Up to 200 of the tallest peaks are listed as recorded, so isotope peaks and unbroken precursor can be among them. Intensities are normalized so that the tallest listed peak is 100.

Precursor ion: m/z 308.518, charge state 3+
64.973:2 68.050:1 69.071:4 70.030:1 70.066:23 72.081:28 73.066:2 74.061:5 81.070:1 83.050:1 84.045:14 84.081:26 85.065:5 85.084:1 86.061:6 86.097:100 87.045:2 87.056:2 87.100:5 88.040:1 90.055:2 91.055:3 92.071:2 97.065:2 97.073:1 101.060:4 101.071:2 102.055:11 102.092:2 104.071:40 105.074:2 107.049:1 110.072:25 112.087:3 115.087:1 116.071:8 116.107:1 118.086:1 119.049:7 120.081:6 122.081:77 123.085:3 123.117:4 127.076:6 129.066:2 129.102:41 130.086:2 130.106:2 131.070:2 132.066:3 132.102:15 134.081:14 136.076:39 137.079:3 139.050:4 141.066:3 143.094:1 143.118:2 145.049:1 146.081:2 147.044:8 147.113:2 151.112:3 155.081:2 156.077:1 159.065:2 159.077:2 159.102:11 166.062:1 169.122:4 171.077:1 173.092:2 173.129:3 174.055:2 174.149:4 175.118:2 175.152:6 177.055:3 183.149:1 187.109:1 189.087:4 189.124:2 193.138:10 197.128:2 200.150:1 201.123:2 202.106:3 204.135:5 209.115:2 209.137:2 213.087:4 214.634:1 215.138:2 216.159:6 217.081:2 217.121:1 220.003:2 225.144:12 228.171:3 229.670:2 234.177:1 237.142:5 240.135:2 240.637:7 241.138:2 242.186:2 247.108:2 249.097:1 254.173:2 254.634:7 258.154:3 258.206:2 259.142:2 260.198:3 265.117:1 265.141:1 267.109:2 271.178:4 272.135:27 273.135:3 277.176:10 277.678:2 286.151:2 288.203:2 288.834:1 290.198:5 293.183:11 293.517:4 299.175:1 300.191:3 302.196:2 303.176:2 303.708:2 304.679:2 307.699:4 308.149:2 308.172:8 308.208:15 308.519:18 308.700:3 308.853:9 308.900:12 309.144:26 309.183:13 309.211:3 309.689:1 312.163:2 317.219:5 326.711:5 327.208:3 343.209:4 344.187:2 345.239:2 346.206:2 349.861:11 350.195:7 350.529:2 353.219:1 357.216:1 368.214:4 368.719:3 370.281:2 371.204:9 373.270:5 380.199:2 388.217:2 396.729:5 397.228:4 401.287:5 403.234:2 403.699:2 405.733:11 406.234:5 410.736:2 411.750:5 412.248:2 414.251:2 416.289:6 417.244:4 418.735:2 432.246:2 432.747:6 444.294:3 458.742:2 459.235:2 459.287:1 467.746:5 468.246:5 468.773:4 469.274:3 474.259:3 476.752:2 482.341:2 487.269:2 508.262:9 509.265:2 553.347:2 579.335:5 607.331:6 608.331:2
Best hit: RDVHVKGL
Probability correct: 99%
PTMs: none
Monoisotopic mass: 922.5348 Da
Share of listed intensity explained: 31%
Cleavages seen: 6 of 7
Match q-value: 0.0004
From protein: 5'-nucleotidase domain-containing protein 2 (NT5DC2, Q9H857)
Protein positions: 224-231
Measured neutral mass: 922.532 Da
Stretches of unproven order: R1-D2
Annotated peaks: V immonium 72.081, K-NH3 immonium 84.081, K-NH3 immonium isotope 85.084, L/I immonium 86.097, L/I immonium isotope 87.100, D immonium 88.040, H immonium 110.072, R-NH3 immonium 112.087, y1 132.102, y2 189.124, b4++ 254.634, b2 272.135, b2 isotope 273.135, y5++ 277.176, y5++ isotope 277.678, y3-NH3 300.191, p+++ 308.519, p+++ isotope 308.853, y3 317.219, y6++ 326.711, a3 343.209, b6++ 368.214, b6++ isotope 368.719, b3 371.204, b7-NH3++ 388.217, b7++ 396.729, b7++ isotope 397.228, y4 416.289, b4 508.262, b4 isotope 509.265, y5 553.347, a5 579.335, b5 607.331, b5 isotope 608.331

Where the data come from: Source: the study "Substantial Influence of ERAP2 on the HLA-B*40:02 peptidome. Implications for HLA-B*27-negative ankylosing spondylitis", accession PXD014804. Sample organism: Homo sapiens. Sample details: strain: HMy2.C1R transfected with HLA-B*40:02; material: B lymphoblastoid cells; extract: HLA class I-bound peptides (W6/32 immunoaffinity, acid elution). Note that the peptides were measured with no protease digestion. For these measurements the instrument was Q Exactive and fragmentation was done by HCD.